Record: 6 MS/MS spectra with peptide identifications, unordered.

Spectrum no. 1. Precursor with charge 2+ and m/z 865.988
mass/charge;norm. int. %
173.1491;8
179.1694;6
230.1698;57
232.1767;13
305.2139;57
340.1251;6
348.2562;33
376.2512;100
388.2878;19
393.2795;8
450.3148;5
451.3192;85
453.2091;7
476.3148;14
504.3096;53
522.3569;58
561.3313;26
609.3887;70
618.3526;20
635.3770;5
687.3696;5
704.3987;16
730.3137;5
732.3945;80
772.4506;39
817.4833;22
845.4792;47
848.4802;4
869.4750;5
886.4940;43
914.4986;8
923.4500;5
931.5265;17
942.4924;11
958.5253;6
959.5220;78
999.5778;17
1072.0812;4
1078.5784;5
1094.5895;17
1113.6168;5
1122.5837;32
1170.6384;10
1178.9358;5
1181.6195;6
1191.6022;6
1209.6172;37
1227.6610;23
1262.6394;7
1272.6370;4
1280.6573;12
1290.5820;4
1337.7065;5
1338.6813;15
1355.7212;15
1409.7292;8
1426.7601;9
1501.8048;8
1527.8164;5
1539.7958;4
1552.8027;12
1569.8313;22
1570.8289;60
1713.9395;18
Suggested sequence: [+304.2071]-AQGGNLNYSAK[+304.2071]
Assignment confidence: 99%
Runners-up: none close
Calculated mass: 1729.9608 Da
Bonds covered: 10 of 10
Labelled peaks:
intact tag 305.21
a1 348.26
b1 376.25
y1 451.32
a2 476.31
b2 504.31
y2 522.36
b3 561.33
y3 609.39
b4 618.35
a5 704.40
b5 732.39
y4 772.45
a6 817.48
b6 845.48
y5-17 869.48
y5 886.49
a7 931.53
b7-17 942.49
b7 959.52
y6 999.58
a8 1094.59
y7 1113.62
b8 1122.58
y8 1170.64
a9 1181.62
b9-18 1191.60
b9 1209.62
y9 1227.66
b10-18 1262.64
b10 1280.66
y10-18 1337.71
y10 1355.72

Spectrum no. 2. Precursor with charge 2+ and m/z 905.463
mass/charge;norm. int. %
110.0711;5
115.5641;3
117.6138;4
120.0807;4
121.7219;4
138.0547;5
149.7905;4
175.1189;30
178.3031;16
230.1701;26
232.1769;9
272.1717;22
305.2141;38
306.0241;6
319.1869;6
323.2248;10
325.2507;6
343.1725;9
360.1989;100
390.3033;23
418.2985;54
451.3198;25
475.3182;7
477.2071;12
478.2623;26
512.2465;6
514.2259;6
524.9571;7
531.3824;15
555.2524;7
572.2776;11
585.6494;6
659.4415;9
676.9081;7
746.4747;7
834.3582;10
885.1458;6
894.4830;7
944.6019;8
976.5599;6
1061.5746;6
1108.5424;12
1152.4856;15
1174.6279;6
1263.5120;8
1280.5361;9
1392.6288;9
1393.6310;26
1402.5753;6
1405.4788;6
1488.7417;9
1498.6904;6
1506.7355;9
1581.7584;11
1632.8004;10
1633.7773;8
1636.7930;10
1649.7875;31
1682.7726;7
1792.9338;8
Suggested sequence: [+304.2071]-LLQSTELC[+45.9877]PDGGAR
Assignment confidence: 90%
Runners-up: none close
Labelled peaks:
y1 175.12
intact tag 305.21
y4-17 343.17
y4 360.20
a1 390.30
b1 418.30
b2 531.38
y6-17 555.25
y6 572.28
b3 659.44
b4 746.47
y8 834.36
b6 976.56
y13 1392.63

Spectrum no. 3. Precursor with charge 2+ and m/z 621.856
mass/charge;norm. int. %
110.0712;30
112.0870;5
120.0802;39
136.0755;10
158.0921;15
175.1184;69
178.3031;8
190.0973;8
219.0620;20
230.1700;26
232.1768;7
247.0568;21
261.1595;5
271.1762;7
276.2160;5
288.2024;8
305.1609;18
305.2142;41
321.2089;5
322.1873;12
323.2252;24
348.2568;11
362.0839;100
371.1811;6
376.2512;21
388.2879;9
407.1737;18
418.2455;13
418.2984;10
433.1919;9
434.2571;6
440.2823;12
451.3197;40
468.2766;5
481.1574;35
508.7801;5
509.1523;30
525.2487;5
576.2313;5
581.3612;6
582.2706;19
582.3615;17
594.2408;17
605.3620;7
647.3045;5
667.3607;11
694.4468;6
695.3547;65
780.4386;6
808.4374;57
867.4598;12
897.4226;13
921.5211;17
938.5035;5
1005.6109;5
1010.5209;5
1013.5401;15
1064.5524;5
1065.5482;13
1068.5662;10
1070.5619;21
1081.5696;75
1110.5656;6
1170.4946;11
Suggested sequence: [+304.2071]-AC[+45.9877]GLIIFR
Assignment confidence: 90%
Runners-up: none close
Labelled peaks:
imm R-17 112.09
imm F 120.08
y1-17 158.09
y1 175.12
y2-17 305.16
intact tag 305.21
y2 322.19
a1 348.26
b1 376.25
y3-17 418.25
int. C[+45.9877]GLI 433.19
b2 525.25
b3 582.27
a4 667.36
b4 695.35
a5 780.44
b5 808.44
y7 867.46
b6 921.52

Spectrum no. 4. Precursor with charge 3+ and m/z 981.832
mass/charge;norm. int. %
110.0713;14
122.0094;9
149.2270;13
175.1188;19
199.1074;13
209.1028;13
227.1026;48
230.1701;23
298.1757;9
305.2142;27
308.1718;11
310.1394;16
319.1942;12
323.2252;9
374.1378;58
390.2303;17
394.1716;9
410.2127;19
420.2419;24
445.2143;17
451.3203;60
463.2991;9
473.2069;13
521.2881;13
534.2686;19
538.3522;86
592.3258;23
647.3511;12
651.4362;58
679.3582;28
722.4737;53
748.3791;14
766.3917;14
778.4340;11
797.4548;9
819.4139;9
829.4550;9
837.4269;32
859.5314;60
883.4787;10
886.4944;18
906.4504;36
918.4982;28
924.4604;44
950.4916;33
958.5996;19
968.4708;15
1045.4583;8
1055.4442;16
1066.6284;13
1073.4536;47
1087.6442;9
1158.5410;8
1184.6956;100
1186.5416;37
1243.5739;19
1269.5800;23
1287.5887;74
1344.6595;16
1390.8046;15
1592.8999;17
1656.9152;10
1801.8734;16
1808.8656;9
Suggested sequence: [+304.2071]-DTASSASC[+45.9877]LTPEM[+15.9949]VPEVHAISK[+304.2071]
Assignment confidence: 90%
Runners-up: none close
Labelled peaks:
imm H 110.07
int. TP 199.11
int. HA 209.10
int. PE 227.10
intact tag 305.21
int. VHA 308.17
int. PEM[+15.9949] 374.14
b1 420.24
y1 451.32
int. PEM[+15.9949]V 473.21
b2 521.29
int. PEVHA 534.27
y2 538.35
b3 592.33
int. PEVHAI 647.35
y3 651.44
b4 679.36
y4 722.47
b5-18 748.38
b5 766.39
b6-18 819.41
b6 837.43
y5 859.53
b7-18 906.45
b7 924.46
y6 958.60
a8 1045.46
b8-18 1055.44
b8 1073.45
y7 1087.64
a9 1158.54
y8 1184.70
b9 1186.54
b10-18 1269.58
b10 1287.59
y12-64 1592.90

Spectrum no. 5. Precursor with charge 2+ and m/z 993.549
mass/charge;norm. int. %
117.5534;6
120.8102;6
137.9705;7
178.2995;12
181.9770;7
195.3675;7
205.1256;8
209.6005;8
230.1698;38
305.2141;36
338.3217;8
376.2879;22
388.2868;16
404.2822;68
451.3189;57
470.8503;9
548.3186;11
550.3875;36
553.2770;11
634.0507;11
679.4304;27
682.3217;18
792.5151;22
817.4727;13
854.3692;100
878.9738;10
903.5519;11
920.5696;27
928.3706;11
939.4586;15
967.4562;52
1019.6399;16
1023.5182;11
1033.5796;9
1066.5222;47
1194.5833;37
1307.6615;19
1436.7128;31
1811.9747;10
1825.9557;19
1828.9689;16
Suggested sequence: [+304.2071]-VC[+45.9877]EGDIVQLEVK[+304.2071]
Assignment confidence: 90%
Runners-up: none close
Labelled peaks:
intact tag 305.21
a1 376.29
b1 404.28
y1 451.32
y2 550.39
b2 553.28
y3 679.43
b3 682.32
y4 792.52
b5 854.37
y5-17 903.55
y5 920.57
a6 939.46
b6 967.46
y6 1019.64
b7 1066.52
b8 1194.58
b9 1307.66
b10 1436.71

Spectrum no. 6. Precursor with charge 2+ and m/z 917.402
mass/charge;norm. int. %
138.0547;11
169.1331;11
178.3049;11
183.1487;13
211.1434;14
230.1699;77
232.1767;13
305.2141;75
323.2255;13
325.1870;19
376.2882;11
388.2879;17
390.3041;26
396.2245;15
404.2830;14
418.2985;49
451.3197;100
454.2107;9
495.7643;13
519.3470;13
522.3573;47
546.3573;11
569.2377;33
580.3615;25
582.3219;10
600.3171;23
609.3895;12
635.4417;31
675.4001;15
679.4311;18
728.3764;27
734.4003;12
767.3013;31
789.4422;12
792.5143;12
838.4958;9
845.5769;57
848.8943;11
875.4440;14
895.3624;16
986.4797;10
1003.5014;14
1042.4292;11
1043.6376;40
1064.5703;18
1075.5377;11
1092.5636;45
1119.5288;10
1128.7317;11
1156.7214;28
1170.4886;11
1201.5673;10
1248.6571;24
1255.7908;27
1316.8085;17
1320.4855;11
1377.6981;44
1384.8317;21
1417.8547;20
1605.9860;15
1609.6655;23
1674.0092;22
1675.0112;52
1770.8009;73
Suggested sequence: [+304.2071]-C[+45.9877]DM[+15.9949]DQFQC[+45.9877]K[+304.2071]
Assignment confidence: 90%
Runners-up: none close
Labelled peaks:
intact tag 305.21
y1 451.32
b1 454.21
b2 569.24
y2 600.32
y3 728.38
b4-64 767.30
y4 875.44
b5-64 895.36
y5-17 986.48
y5 1003.50
b6-64 1042.43
b7-64 1170.49
y7-64 1201.57

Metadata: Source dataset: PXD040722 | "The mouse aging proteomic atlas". organism=Mus musculus. The sample was digested using trypsin. The measurements were made on Orbitrap Fusion Lumos.